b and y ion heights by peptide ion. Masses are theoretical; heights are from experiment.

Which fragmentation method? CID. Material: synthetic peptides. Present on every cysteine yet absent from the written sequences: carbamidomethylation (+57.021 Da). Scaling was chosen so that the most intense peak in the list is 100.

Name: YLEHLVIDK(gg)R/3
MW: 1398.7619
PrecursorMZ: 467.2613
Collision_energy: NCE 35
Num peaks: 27
175.119 6 y1
209.132 7 y2^2
266.646 9 y3^2
272.132 3 b4^2
277.155 14 b2
323.188 23 y4^2
328.674 4 b5^2
372.722 9 y5^2
378.208 23 b6^2
406.197 3 b3
417.257 47 y2
429.264 69 y6^2
434.750 12 b7^2
492.263 20 b8^2
497.793 12 y7^2
532.284 59 y3
543.256 12 b4
562.315 100 y8^2
613.332 3 b9^2
618.857 29 y9^2
645.368 69 y4
656.340 15 b5
744.436 11 y5
755.409 33 b6
857.520 4 y6
868.493 2 b7
983.520 4 b8

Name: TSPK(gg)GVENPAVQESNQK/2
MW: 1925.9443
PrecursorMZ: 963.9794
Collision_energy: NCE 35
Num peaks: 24
389.214 1 y3
476.246 5 y4
528.278 3 b4
605.289 6 y5
684.367 4 b6
733.348 16 y6
813.410 7 b7
821.413 2 y14^2
826.897 1 b15^2
832.416 7 y7
869.940 100 y15^2
890.927 2 b16^2
903.453 2 y8
913.456 3 y16^2
927.453 11 b8
1000.506 28 y9
1095.543 2 b10
1114.549 16 y10
1194.611 12 b11
1243.591 14 y11
1322.670 3 b12
1342.660 3 y12
1399.681 15 y13
1451.713 3 b13

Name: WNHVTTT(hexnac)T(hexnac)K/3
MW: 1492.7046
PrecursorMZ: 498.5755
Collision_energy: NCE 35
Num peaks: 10
269.132 2 b4^2
301.130 7 b2
438.188 6 b3
528.769 3 y6^2
537.257 11 b4
597.298 6 y7^2
638.305 100 b5
654.320 58 y8^2
674.307 1 b8^2
755.367 4 y3

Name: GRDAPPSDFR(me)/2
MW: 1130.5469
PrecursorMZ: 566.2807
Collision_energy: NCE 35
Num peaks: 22
189.135 7 y1
214.130 2 b2
297.653 5 b6^2
318.161 4 y5^2
329.157 9 b3
336.203 85 y2
341.169 2 b7^2
366.687 2 y6^2
398.683 1 b8^2
400.194 6 b4
402.206 2 y7^2
451.230 5 y3
459.719 26 y8^2
472.217 15 b9^2
497.247 5 b5
538.262 12 y4
635.315 3 y5
732.367 10 y6
796.358 100 b8
803.405 10 y7
918.432 11 y8
943.427 6 b9

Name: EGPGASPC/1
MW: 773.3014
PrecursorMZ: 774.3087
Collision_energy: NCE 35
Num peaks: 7
276.101 100 y2
363.133 58 y3
412.183 5 b5
499.215 72 b6
588.245 62 y6
596.267 3 b7
645.266 3 y7

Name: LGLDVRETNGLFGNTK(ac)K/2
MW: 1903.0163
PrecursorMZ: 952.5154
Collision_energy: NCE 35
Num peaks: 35
317.218 5 y2
399.224 2 b4
418.266 4 y3
442.745 1 b8^2
498.292 1 b5
532.309 3 y4
589.330 13 y5
625.822 1 y11^2
654.393 5 b6
703.873 3 y12^2
736.399 18 y6
743.886 1 b14^2
753.407 100 y13^2
783.436 5 b7
794.410 2 b15^2
810.921 7 y14^2
849.483 4 y7
867.463 5 y15^2
879.463 5 b16^2
884.484 5 b8
895.973 5 y16^2
906.504 9 y8
998.527 11 b9
1020.547 4 y9
1055.548 6 b10
1121.595 6 y10
1168.632 26 b11
1250.638 5 y11
1315.700 26 b12
1372.722 7 b13
1406.739 3 y12
1486.765 9 b14
1505.807 2 y13
1587.812 10 b15
1757.918 4 b16